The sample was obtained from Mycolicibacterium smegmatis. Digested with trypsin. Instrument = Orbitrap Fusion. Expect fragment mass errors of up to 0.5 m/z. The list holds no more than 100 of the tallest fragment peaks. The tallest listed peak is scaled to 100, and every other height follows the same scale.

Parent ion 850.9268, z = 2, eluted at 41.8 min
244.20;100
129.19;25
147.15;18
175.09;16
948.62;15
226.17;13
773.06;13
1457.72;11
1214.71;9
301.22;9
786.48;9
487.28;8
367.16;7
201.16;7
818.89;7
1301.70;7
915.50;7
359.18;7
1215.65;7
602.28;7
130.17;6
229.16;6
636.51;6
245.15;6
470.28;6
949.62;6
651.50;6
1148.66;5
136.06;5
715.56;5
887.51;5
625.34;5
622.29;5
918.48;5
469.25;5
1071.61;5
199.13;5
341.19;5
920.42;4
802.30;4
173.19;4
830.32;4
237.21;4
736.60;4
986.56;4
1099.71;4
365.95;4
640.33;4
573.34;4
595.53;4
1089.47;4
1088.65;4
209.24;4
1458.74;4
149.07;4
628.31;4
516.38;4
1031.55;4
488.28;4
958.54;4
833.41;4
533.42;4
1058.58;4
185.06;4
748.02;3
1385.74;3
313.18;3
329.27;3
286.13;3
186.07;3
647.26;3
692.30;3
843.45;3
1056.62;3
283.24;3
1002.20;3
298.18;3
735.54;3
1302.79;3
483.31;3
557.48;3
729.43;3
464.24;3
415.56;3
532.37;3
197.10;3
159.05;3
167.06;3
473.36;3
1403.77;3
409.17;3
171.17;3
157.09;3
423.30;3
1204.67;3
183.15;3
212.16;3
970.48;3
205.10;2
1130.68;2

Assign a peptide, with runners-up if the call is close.
GWRVERVTDDAGSPR
Est. probability: 99%
Could also be: none in contention

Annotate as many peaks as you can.
175.09 y1, 359.18 y3, 487.28 y5, 602.28 y6, 1301.70 y12, 1457.72 y13, 244.20 b2, 628.31 b5, 1099.71 b9, 1214.71 b10, 157.09 y1-H2O, 341.19 y3-H2O, 469.25 y5-H2O, 470.28 y5-NH3, 226.17 b2-H2O, 1071.61 a9, 159.05 immonium W, 488.28 y5 13C, 1215.65 b10 13C, 1302.79 y12 13C, 1458.74 y13 13C

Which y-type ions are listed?
y1, y3, y5, y6, y12 and y13.

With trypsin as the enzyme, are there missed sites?
2, C-terminal to R3 and R6.

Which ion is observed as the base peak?
The annotation at m/z 244.20 is b2, which stands for the first 2 residues (GW), charge 1+.

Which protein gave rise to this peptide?
Conserved hypothetical alanine and valine rich protein (MSMEI_1501, I7G5V3), residues 251 to 265.